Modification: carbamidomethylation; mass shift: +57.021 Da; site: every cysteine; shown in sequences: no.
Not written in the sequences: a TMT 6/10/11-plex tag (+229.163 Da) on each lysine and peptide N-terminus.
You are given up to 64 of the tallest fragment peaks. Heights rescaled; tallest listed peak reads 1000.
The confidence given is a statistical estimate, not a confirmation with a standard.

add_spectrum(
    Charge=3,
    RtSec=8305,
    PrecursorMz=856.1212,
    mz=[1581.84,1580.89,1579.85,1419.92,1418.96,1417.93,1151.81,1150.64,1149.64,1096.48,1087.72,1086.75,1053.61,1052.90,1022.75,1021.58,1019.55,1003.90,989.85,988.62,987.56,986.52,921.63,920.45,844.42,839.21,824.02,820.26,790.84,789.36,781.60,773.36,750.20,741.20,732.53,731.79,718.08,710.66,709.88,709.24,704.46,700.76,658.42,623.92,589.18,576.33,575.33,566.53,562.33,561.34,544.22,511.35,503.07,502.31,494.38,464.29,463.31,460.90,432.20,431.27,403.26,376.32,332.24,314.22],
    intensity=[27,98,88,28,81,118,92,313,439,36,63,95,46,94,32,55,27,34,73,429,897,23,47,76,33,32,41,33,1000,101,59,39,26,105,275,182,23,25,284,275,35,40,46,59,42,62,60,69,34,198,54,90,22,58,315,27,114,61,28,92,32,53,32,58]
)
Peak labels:
376.32: y1 +K
463.31: y2 +S
576.33: y3 +L
704.46: y4 +Q
987.56: y7 +PAD
494.38: y7++
1086.75: y8 +V
1417.93: y11 +PSF
709.88: y11++
773.36: y12++ +Q
824.02: y13++ +T
561.34: b3 +MTV
658.42: b4 +P
789.36: b5 +M
920.45: b6 +M
1021.58: b7 +T
511.35: b7++
1149.64: b8 +Q
623.92: b9++ +P
741.20: b11++ +SF
1579.85: b12 +V
790.84: b12++
731.79: b11-H2O++
781.60: b12-H2O++
1052.90: b17++ or y17++
464.29: y2 iso1
562.33: b3 iso1
921.63: b6 iso1
988.62: y7 iso1
1022.75: b7 iso1
1087.72: y8 iso1
1150.64: b8 iso1
1418.96: y11 iso1
1580.89: b12 iso1
Peptide: MTVPMMTQPSFVPADQLSK
Assignment confidence: 99%
Modifications: only the fixed ones; Precursor mass error: +0.3 ppm; Share of listed intensity explained: 77%; Source protein: HECT E3 ubiquitin ligase (PAPYR_11101, A0ABQ8U8Q8); Species: Paratrimastix pyriformis

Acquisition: The sample material stems from Paratrimastix pyriformis. Recorded for this sample: material: cells; tmt channels: differential centrifugation subcellular fractions (LOPIT). Protein cleavage by trypsin. MS2 spectra: CID, acquired on Orbitrap Fusion. The fragment scans are low resolution (about ±0.5 m/z).